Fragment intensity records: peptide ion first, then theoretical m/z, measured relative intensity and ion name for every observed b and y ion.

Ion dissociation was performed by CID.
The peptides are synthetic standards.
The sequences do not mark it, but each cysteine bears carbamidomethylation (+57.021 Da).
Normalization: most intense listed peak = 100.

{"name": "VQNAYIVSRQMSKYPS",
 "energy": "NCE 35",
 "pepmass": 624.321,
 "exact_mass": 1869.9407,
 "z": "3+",
 "peak_list": [[203.103, 1, "y2"], [228.134, 5, "b2"], [291.150, 1, "y5++"], [342.177, 2, "b3"], [366.166, 2, "y3"], [413.214, 3, "b4"], [494.261, 1, "y4"], [498.750, 2, "y8++"], [516.285, 2, "b9++"], [542.266, 5, "y9++"], [576.278, 2, "b5"], [580.315, 3, "b10++"], [581.293, 3, "y5"], [591.800, 7, "y10++"], [648.342, 9, "y11++"], [689.351, 1, "b12++"], [689.362, 1, "b6"], [712.333, 3, "y6"], [729.874, 22, "y12++"], [753.398, 1, "b13++"], [765.393, 12, "y13++"], [788.430, 1, "b7"], [822.414, 100, "y14++"], [834.930, 7, "b14++"], [840.392, 1, "y7"], [875.462, 1, "b8"], [883.456, 1, "b15++"], [886.443, 5, "y15++"], [996.493, 1, "y8"], [1031.563, 1, "b9"], [1083.525, 1, "y9"], [1159.622, 1, "b10"], [1182.594, 1, "y10"], [1290.662, 1, "b11"], [1295.678, 1, "y11"], [1377.694, 1, "b12"]]}

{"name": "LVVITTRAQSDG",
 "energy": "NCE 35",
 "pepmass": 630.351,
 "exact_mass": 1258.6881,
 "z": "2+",
 "peak_list": [[191.066, 3, "y2"], [213.160, 13, "b2"], [278.098, 21, "y3"], [312.228, 20, "b3"], [317.151, 2, "y6++"], [392.258, 3, "b7++"], [406.157, 14, "y4"], [418.199, 2, "y8++"], [425.312, 15, "b4"], [427.777, 6, "b8++"], [477.194, 19, "y5"], [491.806, 17, "b9++"], [524.275, 12, "y10++"], [526.360, 19, "b5"], [535.322, 32, "b10++"], [592.835, 100, "b11++"], [633.295, 1, "y6"], [734.343, 24, "y7"], [783.509, 38, "b7"], [835.390, 40, "y8"], [854.546, 31, "b8"], [948.474, 27, "y9"], [982.604, 79, "b9"], [1047.543, 25, "y10"], [1069.636, 8, "b10"], [1184.663, 1, "b11"]]}

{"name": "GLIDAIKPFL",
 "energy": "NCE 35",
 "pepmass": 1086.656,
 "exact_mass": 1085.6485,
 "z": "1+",
 "peak_list": [[376.223, 8, "y3"], [399.224, 11, "b4"], [470.261, 98, "b5"], [504.318, 52, "y4"], [583.345, 100, "b6"], [617.402, 8, "y5"], [688.439, 17, "y6"], [711.440, 10, "b7"], [803.466, 8, "y7"], [808.493, 16, "b8"], [916.550, 2, "y8"], [955.561, 30, "b9"], [1029.634, 1, "y9"]]}

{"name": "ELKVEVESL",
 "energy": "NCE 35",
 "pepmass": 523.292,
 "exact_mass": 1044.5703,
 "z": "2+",
 "peak_list": [[219.134, 100, "y2"], [243.134, 10, "b2"], [300.174, 1, "b5++"], [348.177, 69, "y3"], [349.708, 1, "b6++"], [371.229, 7, "b3"], [402.229, 1, "y7++"], [414.229, 1, "b7++"], [447.245, 31, "y4"], [457.745, 65, "b8++"], [470.297, 4, "b4"], [576.288, 10, "y5"], [599.340, 11, "b5"], [675.356, 12, "y6"], [698.408, 24, "b6"], [803.451, 16, "y7"], [827.451, 45, "b7"], [914.483, 20, "b8"], [916.535, 2, "y8"]]}

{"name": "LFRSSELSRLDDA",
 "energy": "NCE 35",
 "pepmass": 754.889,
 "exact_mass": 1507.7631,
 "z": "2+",
 "peak_list": [[261.160, 1, "b2"], [320.109, 1, "y3"], [395.209, 1, "y7++"], [417.229, 2, "b7++"], [417.261, 2, "b3"], [433.193, 1, "y4"], [503.246, 1, "y9++"], [504.293, 1, "b4"], [538.796, 6, "b9++"], [589.294, 1, "y5"], [591.325, 1, "b5"], [595.338, 3, "b10++"], [624.813, 2, "y11++"], [652.852, 63, "b11++"], [676.326, 2, "y6"], [698.347, 2, "y12++"], [710.365, 100, "b12++"], [720.367, 9, "b6"], [789.410, 6, "y7"], [833.452, 3, "b7"], [918.453, 1, "y8"], [920.484, 2, "b8"], [1005.485, 2, "y9"], [1076.585, 1, "b9"], [1092.517, 6, "y10"], [1189.669, 1, "b10"], [1248.618, 1, "y11"], [1304.696, 1, "b11"]]}

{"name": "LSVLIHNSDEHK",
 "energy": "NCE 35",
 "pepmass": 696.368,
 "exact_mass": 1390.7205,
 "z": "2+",
 "peak_list": [[201.123, 1, "b2"], [284.172, 9, "y2"], [300.192, 13, "b3"], [365.162, 1, "y6++"], [389.235, 1, "b7++"], [413.214, 32, "y3"], [413.276, 32, "b4"], [433.691, 5, "y7++"], [490.233, 5, "y8++"], [490.264, 5, "b9++"], [526.360, 7, "b5"], [528.241, 4, "y4"], [546.775, 24, "y9++"], [554.785, 1, "b10++"], [596.309, 28, "y10++"], [615.273, 13, "y5"], [623.315, 30, "b11++"], [639.826, 16, "y11++"], [663.419, 25, "b6"], [729.316, 37, "y6"], [777.462, 10, "b7"], [864.494, 4, "b8"], [866.375, 100, "y7"], [979.459, 80, "y8"], [979.521, 80, "b9"], [1092.543, 12, "y9"], [1108.563, 30, "b10"], [1191.612, 2, "y10"], [1245.622, 10, "b11"]]}

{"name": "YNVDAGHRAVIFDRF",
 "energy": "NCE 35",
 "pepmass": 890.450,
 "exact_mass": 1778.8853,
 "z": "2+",
 "peak_list": [[278.114, 1, "b2"], [322.187, 14, "y2"], [377.182, 1, "b3"], [379.167, 1, "b7++"], [434.240, 1, "y7++"], [437.214, 2, "y3"], [457.217, 1, "b8++"], [492.209, 1, "b4"], [492.736, 1, "b9++"], [512.290, 1, "y8++"], [542.270, 1, "b10++"], [563.246, 2, "b5"], [580.820, 2, "y9++"], [584.283, 3, "y4"], [598.812, 2, "b11++"], [609.331, 4, "y10++"], [620.267, 1, "b6"], [644.849, 100, "y11++"], [672.346, 1, "b12++"], [697.367, 4, "y5"], [702.363, 4, "y12++"], [729.860, 2, "b13++"], [751.897, 1, "y13++"], [757.326, 2, "b7"], [796.435, 2, "y6"], [807.910, 17, "b14++"], [808.918, 5, "y14++"], [867.472, 8, "y7"], [913.427, 2, "b8"], [984.465, 1, "b9"], [1023.573, 1, "y8"], [1083.533, 3, "b10"], [1160.632, 1, "y9"], [1196.617, 4, "b11"], [1217.654, 1, "y10"], [1288.691, 1, "y11"], [1343.686, 1, "b12"], [1458.712, 21, "b13"]]}

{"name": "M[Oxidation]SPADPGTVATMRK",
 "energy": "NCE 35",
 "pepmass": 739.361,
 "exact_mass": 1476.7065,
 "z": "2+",
 "peak_list": [[235.075, 2, "b2"], [303.214, 1, "y2"], [332.127, 1, "b3"], [403.165, 3, "b4"], [432.242, 3, "y8++"], [434.254, 3, "y3"], [480.768, 8, "y9++"], [518.192, 50, "b5"], [535.302, 18, "y4"], [538.282, 3, "y10++"], [606.339, 7, "y5"], [622.327, 27, "y12++"], [665.843, 5, "y13++"], [666.308, 8, "b13++"], [672.266, 1, "b7"], [705.408, 3, "y6"], [806.455, 1, "y7"], [863.477, 1, "y8"], [872.382, 4, "b9"], [943.419, 3, "b10"], [960.530, 100, "y9"], [1044.467, 2, "b11"], [1075.556, 6, "y10"], [1146.594, 1, "y11"], [1175.507, 1, "b12"], [1243.646, 6, "y12"], [1330.678, 2, "y13"], [1331.608, 2, "b13"]]}

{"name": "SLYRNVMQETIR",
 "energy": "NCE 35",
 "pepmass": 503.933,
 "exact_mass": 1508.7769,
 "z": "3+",
 "peak_list": [[175.119, 2, "y1"], [195.129, 1, "y3++"], [201.123, 5, "b2"], [288.203, 2, "y2"], [317.669, 1, "b5++"], [323.680, 2, "y5++"], [364.187, 1, "b3"], [367.203, 2, "b6++"], [389.200, 3, "y6++"], [389.251, 3, "y3"], [432.723, 4, "b7++"], [495.755, 100, "y8++"], [518.293, 4, "y4"], [520.288, 1, "b4"], [561.274, 2, "b9++"], [573.806, 1, "y9++"], [611.798, 1, "b10++"], [634.331, 2, "b5"], [646.352, 8, "y5"], [655.338, 12, "y10++"], [668.340, 1, "b11++"], [733.399, 2, "b6"], [777.392, 1, "y6"], [864.440, 1, "b7"], [876.461, 1, "y7"], [990.504, 1, "y8"], [992.498, 1, "b8"]]}

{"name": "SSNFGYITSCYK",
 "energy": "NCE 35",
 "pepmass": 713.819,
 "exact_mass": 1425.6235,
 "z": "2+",
 "peak_list": [[289.114, 7, "b3"], [310.176, 6, "y2"], [386.189, 1, "y6++"], [436.183, 24, "b4"], [470.207, 20, "y3"], [493.204, 7, "b5"], [496.231, 1, "y8++"], [557.239, 51, "y4"], [569.766, 2, "y9++"], [626.787, 27, "y10++"], [656.267, 23, "b6"], [658.286, 82, "y5"], [670.303, 7, "y11++"], [769.352, 17, "b7"], [771.371, 81, "y6"], [870.399, 14, "b8"], [934.434, 31, "y7"], [957.431, 4, "b9"], [991.455, 100, "y8"], [1117.462, 4, "b10"], [1138.524, 25, "y9"], [1252.567, 5, "y10"], [1280.525, 11, "b11"]]}

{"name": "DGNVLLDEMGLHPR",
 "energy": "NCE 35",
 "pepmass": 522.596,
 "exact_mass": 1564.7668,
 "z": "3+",
 "peak_list": [[173.056, 2, "b2"], [175.119, 2, "y1"], [205.119, 1, "y3++"], [272.172, 2, "y2"], [287.099, 13, "b3"], [290.172, 2, "y5++"], [355.692, 2, "y6++"], [386.167, 16, "b4"], [409.231, 5, "y3"], [420.213, 4, "y7++"], [477.727, 20, "y8++"], [499.251, 10, "b5"], [534.269, 63, "y9++"], [579.336, 1, "y5"], [590.811, 100, "y10++"], [612.335, 4, "b6"], [640.345, 48, "y11++"], [647.808, 1, "b12++"], [696.335, 2, "b13++"], [697.366, 11, "y12++"], [710.377, 5, "y6"], [725.877, 1, "y13++"], [727.362, 2, "b7"], [839.419, 1, "y7"], [856.405, 1, "b8"], [954.446, 1, "y8"], [987.445, 1, "b9"]]}

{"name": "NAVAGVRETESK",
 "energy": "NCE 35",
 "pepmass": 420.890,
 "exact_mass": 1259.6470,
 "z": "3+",
 "peak_list": [[147.113, 1, "y1"], [186.087, 9, "b2"], [232.621, 1, "y4++"], [234.145, 4, "y2"], [285.156, 11, "b3"], [297.142, 1, "y5++"], [356.193, 1, "b4"], [375.193, 1, "y6++"], [399.217, 1, "b8++"], [413.214, 1, "b5"], [424.727, 1, "y7++"], [449.741, 1, "b9++"], [453.238, 11, "y8++"], [464.235, 1, "y4"], [488.757, 44, "y9++"], [512.283, 1, "b6"], [514.262, 2, "b10++"], [538.291, 100, "y10++"], [557.778, 1, "b11++"], [573.809, 9, "y11++"], [593.278, 1, "y5"], [668.384, 1, "b7"], [797.426, 1, "b8"], [848.447, 1, "y7"], [898.474, 1, "b9"]]}